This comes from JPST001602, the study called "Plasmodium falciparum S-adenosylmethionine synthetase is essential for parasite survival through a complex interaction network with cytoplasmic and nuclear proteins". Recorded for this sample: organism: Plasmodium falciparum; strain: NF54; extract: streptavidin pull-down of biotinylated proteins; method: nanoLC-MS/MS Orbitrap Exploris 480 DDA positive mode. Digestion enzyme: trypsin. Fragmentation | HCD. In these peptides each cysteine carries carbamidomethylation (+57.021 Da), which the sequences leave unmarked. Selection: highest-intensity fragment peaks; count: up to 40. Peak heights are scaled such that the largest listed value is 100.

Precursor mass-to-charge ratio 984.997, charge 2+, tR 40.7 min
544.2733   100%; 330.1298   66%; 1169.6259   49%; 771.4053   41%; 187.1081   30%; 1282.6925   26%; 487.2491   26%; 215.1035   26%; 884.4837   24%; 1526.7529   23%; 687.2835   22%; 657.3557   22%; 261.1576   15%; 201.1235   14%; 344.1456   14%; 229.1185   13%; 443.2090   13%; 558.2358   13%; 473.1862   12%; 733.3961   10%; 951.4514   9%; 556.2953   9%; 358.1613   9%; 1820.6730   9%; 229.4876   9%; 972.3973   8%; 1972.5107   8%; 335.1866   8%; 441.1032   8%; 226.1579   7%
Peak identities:
187.1081,a2
201.1235,int. DI-CO
215.1035,b2
229.1185,int. DI
261.1576,y2
330.1298,b3
344.1456,int. DID
358.1613,int. IDE
443.2090,b4
473.1862,int. DIDE
487.2491,y4
544.2733,y5
558.2358,b5
657.3557,y6
687.2835,b6
771.4053,y7
884.4837,y8
972.3973,b9
1169.6259,y11
1282.6925,y12
1526.7529,y14
Leading candidate: DVDIDELGDIINIGPENK, probability 99%
Modifications: none | Molecular formula: C84H137N21O33 | Calculated mass: 1967.9688 Da | Matched intensity: 88% | Bond coverage: 13 of 17 | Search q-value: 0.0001 | Precursor neutral mass: 1967.979 Da